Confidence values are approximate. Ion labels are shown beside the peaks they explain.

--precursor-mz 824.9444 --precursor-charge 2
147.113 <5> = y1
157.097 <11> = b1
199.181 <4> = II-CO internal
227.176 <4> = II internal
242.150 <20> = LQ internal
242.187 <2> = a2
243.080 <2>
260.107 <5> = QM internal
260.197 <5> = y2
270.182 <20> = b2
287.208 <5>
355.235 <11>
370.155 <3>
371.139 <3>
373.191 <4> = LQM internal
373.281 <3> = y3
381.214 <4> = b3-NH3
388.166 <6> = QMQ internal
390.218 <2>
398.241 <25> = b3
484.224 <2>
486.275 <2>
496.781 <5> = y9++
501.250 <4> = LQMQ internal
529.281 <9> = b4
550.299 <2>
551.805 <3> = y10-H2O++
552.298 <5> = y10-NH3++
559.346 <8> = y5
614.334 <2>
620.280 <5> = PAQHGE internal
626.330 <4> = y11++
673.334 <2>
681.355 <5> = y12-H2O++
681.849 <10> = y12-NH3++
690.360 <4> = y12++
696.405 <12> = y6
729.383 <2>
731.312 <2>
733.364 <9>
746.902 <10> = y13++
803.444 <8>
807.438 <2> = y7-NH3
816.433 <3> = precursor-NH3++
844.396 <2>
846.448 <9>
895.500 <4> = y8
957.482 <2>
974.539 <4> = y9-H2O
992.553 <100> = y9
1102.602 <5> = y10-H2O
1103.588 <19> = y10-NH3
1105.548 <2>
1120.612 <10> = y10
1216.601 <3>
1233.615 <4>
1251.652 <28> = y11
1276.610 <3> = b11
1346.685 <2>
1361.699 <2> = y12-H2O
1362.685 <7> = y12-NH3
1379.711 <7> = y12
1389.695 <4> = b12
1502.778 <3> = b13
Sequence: (carb)-LLQMQPAQHGEIIK - 0.75
Observed mass: 1647.874 Da

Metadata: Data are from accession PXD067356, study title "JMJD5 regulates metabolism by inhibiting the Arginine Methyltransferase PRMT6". Species in the dataset: Homo sapiens and Mus musculus. Recorded for this sample: genotype: JMJD5 catalytically dead mutant. The digest was prepared with trypsin. Run on Orbitrap Fusion Lumos, fragmented with HCD.